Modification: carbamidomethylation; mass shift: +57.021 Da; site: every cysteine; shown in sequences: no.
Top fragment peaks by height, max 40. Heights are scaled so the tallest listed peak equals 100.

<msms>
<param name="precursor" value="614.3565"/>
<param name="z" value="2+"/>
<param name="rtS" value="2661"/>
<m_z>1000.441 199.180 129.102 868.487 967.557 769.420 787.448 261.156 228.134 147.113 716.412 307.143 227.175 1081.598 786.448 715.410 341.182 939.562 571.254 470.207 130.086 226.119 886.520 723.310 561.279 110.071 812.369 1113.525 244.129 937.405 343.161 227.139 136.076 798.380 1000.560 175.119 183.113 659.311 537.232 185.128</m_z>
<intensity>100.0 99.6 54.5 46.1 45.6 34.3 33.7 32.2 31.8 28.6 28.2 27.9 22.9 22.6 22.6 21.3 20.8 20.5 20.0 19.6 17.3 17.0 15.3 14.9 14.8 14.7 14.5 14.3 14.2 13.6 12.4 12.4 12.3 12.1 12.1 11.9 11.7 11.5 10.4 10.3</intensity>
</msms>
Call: GVVDRLEVVNK, fairly high, 90%
Chemical formula: C53H94N16O17; Calculated monoisotopic mass: 1226.6983 Da; Neutral mass: 1226.698 Da; Order not shown by the fragments: G1-E7
Fragment annotation:
147.11  y1
261.16  y2
769.42  b7
868.49  b8
967.56  b9
1081.60  b10
130.09  y1-NH3
244.13  y2-NH3
129.10  a2
939.56  a9
Likely co-fragmented peptide: IISDNLTYCK [z=2] - b2 227.18, y2 307.14, y3 470.21, y4 571.25, y6 798.38, y8 1000.44, y9 1113.53

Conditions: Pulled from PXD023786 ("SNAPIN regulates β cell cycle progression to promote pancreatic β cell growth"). Material from Mus musculus was analysed. Conditions of this sample: strain: Min6; material: pancreatic beta cell line cells; treatment: anti-Flag pull-down; extract: Flag immunoprecipitation eluate. Digested with trypsin. Instrument: Orbitrap Fusion Lumos, HCD.